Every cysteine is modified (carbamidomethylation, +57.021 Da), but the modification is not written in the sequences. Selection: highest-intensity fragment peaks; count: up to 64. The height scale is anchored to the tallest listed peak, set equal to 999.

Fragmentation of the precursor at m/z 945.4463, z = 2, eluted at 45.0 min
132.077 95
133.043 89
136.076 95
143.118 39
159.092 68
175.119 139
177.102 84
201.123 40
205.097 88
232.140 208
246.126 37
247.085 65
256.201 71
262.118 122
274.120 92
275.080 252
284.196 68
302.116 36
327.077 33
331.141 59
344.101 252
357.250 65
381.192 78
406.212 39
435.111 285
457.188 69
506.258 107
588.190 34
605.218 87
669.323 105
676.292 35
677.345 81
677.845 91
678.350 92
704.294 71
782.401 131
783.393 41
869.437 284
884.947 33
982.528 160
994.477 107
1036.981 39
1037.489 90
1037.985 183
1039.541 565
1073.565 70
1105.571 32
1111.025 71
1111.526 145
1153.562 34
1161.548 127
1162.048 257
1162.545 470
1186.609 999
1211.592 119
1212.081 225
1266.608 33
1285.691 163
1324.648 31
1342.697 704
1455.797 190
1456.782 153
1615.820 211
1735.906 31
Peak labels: [(175.119, "y1 +R"), (506.258, "y4 +TTE"), (669.323, "y5 +Y"), (782.401, "y6 +L"), (869.437, "y7 +S"), (982.528, "y8 +L"), (1039.541, "y9 +G"), (1186.609, "y10 +F"), (1285.691, "y11 +V"), (1342.697, "y12 +G"), (1455.797, "y13 +L"), (1615.820, "y14 +C"), (275.080, "b2 +NC"), (435.111, "b3 +C"), (605.218, "b5 +LG"), (704.294, "b6 +V"), (588.190, "b5-NH3"), (247.085, "a2"), (676.292, "a6"), (177.102, "internal FG-CO"), (201.123, "internal LS"), (205.097, "internal FG"), (246.126, "internal CL-CO"), (274.120, "internal CL"), (331.141, "internal CLG"), (133.043, "immonium C(cam)"), (136.076, "immonium Y")]
Best match: NCCLGVFGLSLYTTER
Confidence: very high, 99%
PTMs: only the fixed ones; Theoretical neutral mass: 1888.8812 Da; Share of listed intensity explained: 58%; Bond coverage: 12 of 15; Protein: Transformer-2 protein homolog beta (TRA2B, P62995); Taxon: Homo sapiens; Measured neutral mass: 1888.878 Da; Residues whose order the peaks leave open: N1-C2, T13-E15

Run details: Sampled organism(s): Homo sapiens. Sample conditions: run type: fraction series; strain: Hep3B; material: cells; health: hepatocellular carcinoma; method: Q Exactive, data-dependent LC-MS/MS; fraction: fraction 16. These are HCD spectra.